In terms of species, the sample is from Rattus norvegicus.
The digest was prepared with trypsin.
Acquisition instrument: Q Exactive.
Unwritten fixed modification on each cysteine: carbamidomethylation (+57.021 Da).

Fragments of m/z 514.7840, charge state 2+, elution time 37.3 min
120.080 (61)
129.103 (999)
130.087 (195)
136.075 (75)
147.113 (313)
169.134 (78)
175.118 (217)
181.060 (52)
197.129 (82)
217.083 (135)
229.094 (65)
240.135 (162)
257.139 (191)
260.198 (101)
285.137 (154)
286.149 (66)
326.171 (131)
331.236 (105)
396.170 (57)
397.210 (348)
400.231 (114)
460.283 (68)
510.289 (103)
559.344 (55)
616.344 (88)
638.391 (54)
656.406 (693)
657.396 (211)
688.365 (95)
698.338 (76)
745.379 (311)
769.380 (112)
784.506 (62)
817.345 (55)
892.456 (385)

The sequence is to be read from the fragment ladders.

The precursor's neutral mass is 1027.553 Da, given m/z 514.7840 and charge 2+.

The y ladder begins at 19.018 (water plus a proton) and is read from the C-terminus:
y1 147.113: +128.095 = K
y2 260.198: +113.085 = L/I
y3 331.236: +71.038 = A
y4 460.283: +129.047 = E
y5 559.344: +99.061 = V
y6 656.406: +97.062 = P
y7 784.506: +128.100 = K
From the last y ion to the intact peptide (MH+): 244.05 = a gap consistent with D + E

b ladder (N-terminus first), start = proton (1.007):
b ion 698.338: +697.331 = a gap (residues unknown)
b ion 769.380: +71.042 = A
Subtracting water and the last b ion from MH+: 241.17 = a gap consistent with K + L/I

Combined: (244.05 Da)KPVEALK. These steps give only the mass of each gap. L = Leu or Ile.

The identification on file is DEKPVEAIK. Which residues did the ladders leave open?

DE weighs 244.070, for the gap of 244.05.
The peptide's calculated mass is 1027.555 Da.

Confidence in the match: 0.99
Identified fragments:
147.113 → y1
260.198 → y2
331.236 → y3
460.283 → y4
559.344 → y5
656.406 → y6
784.506 → y7
698.338 → b6
769.380 → b7
129.103 → y1-H2O
130.087 → y1-NH3
638.391 → y6-H2O
217.083 → a2
326.171 → int PVE
397.210 → int PVEA